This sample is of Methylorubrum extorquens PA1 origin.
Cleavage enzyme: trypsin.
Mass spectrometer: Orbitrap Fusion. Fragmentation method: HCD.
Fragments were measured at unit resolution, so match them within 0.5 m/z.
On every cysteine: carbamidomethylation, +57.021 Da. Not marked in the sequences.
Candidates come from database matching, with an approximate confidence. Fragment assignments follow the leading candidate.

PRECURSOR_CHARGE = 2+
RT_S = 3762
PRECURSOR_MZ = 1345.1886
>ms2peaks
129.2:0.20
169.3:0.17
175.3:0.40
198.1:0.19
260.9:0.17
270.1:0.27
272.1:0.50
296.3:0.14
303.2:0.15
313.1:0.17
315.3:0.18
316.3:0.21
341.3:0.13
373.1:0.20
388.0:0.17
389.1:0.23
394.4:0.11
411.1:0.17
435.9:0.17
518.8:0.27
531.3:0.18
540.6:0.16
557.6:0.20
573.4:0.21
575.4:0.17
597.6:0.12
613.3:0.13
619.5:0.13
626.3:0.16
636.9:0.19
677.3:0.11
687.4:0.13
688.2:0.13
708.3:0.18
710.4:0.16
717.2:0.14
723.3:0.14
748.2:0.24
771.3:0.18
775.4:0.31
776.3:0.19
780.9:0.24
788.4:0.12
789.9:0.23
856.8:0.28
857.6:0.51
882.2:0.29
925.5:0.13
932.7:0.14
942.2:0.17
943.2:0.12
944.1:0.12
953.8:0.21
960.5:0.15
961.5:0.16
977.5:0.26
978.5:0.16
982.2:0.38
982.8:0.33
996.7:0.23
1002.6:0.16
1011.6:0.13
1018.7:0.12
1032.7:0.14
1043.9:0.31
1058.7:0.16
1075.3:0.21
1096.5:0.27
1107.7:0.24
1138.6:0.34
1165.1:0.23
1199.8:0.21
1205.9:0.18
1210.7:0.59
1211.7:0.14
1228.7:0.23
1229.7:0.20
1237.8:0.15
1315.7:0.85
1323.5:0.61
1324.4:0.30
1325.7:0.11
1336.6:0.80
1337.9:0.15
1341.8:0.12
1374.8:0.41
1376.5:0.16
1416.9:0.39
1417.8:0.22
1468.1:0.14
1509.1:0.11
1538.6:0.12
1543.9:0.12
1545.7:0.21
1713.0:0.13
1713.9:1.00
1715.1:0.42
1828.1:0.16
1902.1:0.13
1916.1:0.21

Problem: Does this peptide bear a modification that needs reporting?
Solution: Negative.

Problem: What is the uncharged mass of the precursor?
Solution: 2688.363 Da, which is the difference m/z − 1.00728 multiplied by 2.

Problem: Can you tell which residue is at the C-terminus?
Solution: R = arginine.

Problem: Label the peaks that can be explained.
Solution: 175.3 is y1+ | 389.1 is y3+ | 687.4 is y7+ | 788.4 is y8+ | 1018.7 is y10+ | 1315.7 is y13+ | 1416.9 is y14+ | 1713.0 is y17+ | 1828.1 is y18+ | 1210.7 is y24++ | 270.1 is b3+ | 341.3 is b4+ | 575.4 is b6+ | 775.4 is b8+ | 977.5 is b10+ | 1374.8 is b14+ | 1902.1 is b19+ | 129.2 is a2+ | 1336.6 is parent-H2O++ | 776.3 is b8+ isotope | 978.5 is b10+ isotope | 1417.8 is y14+ isotope

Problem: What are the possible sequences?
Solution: GVIAYAEASDPAKTPAETETAAGVLTR
How sure: 99%

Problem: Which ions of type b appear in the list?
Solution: b3, b4, b6, b8, b10, b14 and b19.

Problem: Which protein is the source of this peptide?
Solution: Tungsten-containing formylmethanofuran dehydrogenase, subunit B (Mext_1827, A0ABF7PFG9), residues 324 to 350.